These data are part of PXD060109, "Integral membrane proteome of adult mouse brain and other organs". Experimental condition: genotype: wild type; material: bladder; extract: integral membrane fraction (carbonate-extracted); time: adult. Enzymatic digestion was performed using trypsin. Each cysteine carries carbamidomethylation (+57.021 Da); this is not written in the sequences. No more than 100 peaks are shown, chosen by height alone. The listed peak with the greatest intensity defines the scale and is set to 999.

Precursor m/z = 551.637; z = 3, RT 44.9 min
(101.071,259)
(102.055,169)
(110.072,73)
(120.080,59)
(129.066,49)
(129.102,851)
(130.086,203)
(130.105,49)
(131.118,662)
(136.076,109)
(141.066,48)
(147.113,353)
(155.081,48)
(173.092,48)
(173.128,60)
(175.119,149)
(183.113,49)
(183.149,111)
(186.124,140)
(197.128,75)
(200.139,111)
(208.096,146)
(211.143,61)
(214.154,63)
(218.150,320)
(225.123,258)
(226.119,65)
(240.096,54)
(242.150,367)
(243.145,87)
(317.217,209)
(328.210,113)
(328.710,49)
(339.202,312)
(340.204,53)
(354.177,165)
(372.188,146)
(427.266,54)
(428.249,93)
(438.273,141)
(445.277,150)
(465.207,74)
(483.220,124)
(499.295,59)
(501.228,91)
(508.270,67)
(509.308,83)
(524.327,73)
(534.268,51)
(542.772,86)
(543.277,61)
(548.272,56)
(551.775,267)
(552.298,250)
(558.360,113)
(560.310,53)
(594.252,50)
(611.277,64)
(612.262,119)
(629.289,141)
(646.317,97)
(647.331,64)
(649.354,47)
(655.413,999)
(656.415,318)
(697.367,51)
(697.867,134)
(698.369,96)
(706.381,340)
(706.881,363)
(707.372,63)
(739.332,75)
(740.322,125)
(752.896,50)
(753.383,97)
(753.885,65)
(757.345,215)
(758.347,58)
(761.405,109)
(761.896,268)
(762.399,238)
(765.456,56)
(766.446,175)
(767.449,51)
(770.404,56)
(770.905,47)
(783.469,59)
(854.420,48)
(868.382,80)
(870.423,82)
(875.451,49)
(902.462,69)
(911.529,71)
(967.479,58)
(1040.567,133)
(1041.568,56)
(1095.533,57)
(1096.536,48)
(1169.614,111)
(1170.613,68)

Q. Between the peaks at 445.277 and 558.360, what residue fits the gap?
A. Between the peaks lies a gap of 113.083, matching leucine or isoleucine (L/I), for which the residue mass is 113.084.

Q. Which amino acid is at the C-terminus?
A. It is lysine (K).

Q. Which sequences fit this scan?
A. LQGGKEEQQPLQVAK - 99%

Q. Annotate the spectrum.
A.
m/z 655.413: y6
m/z 129.102: y1-H2O
m/z 242.150: b2
m/z 706.881: y13(2+) iso1
m/z 147.113: y1
m/z 706.381: y13(2+)
m/z 218.150: y2
m/z 656.415: y6 iso1
m/z 339.202: internal-QPL
m/z 761.896: y14-NH3(2+)
m/z 101.071: imm Q
m/z 225.123: b2-NH3
m/z 762.399: y14-NH3(2+) iso1
m/z 317.217: y3
m/z 130.086: y1-NH3
m/z 766.446: y7-NH3
m/z 102.055: imm E
m/z 354.177: internal-QQP
m/z 445.277: y4
m/z 372.188: internal-GGKE
m/z 438.273: internal-PLQV
m/z 186.124: internal-GK
m/z 697.867: y13-NH3(2+)
m/z 1040.567: y9
m/z 483.220: internal-EQQP
m/z 328.210: y6(2+)
m/z 558.360: y5
m/z 1169.614: y10
m/z 200.139: y2-H2O
m/z 183.149: internal-PL-CO
m/z 761.405: y14-H2O(2+)
m/z 698.369: y13-NH3(2+) iso1
m/z 428.249: y4-NH3
m/z 243.145: internal-GGK
m/z 509.308: internal-PLQVA
m/z 870.423: b8
m/z 911.529: y8
m/z 1170.613: y10 iso1
m/z 226.119: internal-QP
m/z 214.154: a2
m/z 211.143: internal-PL
m/z 783.469: y7
m/z 1095.533: b10
m/z 548.272: b10(2+)
m/z 770.404: y14(2+)
m/z 1041.568: y9 iso1
m/z 427.266: y4-H2O
m/z 340.204: internal-QPL iso1
m/z 697.367: y13-H2O(2+)
m/z 767.449: y7-NH3 iso1
m/z 328.710: y6(2+) iso1
m/z 130.105: y1-H2O iso1
m/z 1096.536: b10 iso1
m/z 770.905: y14(2+) iso1
m/z 649.354: y11(2+)

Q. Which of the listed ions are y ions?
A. y1, y2, y3, y4, y5, y6, y7, y8, y9, y10, y11, y13 and y14.

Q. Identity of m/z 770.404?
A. At m/z 770.404 the ion is y14(2+), which denotes the last 14 residues (QGGKEEQQPLQVAK), charge 2+.